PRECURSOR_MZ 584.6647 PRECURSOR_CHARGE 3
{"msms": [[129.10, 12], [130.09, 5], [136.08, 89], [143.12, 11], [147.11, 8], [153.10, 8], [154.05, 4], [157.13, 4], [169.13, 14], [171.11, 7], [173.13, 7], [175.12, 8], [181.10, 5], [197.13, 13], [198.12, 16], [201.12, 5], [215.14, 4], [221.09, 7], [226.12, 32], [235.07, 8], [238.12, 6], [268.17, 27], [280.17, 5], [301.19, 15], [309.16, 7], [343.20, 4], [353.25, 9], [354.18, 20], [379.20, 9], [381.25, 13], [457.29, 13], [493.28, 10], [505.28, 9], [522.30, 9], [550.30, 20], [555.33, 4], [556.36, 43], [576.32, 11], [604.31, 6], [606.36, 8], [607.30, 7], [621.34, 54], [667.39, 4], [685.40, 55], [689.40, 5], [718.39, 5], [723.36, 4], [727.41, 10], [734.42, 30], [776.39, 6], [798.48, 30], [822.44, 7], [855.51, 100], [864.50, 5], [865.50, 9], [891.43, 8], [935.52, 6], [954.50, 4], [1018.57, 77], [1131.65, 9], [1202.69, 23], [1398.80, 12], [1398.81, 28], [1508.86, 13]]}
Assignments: 129.10 [y1-H2O], 130.09 [y1-NH3], 136.08 [imm. Y], 143.12 [internal VA-CO], 147.11 [y1], 169.13 [internal PV-CO], 171.11 [internal VA], 197.13 [internal PV], 198.12 [a2], 221.09 [internal YG], 226.12 [b2], 268.17 [internal PVA], 301.19 [y3], 343.20 [y6 2+], 354.18 [b3], 381.25 [internal PVAI], 457.29 [y4], 493.28 [internal PQPVA], 522.30 [a5], 550.30 [b5], 556.36 [y5], 604.31 [b6-NH3], 606.36 [internal PQPVAI], 621.34 [b6], 667.39 [y6-H2O], 685.40 [y6], 734.42 [b7], 798.48 [y7], 855.51 [y8], 954.50 [b9], 1018.57 [y9], 1131.65 [y10], 1202.69 [y11], 1398.81 [y13], 1508.86 [y14-H2O]
Peptide call: (cam)-APQPVAIYGLEVRPGK 0.75

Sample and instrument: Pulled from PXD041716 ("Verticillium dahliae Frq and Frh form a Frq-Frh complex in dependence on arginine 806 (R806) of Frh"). Species sampled: Verticillium dahliae JR2. Conditions of this sample: strain: JR2; material: mycelium; medium: simulated xylem medium; time: 2 days; extract: GFP pull-down eluate. Digestion of the proteins employed trypsin. The data come from Q Exactive HF. Fragment m/z values are singly charged equivalents where a charge could be assigned, and as recorded otherwise.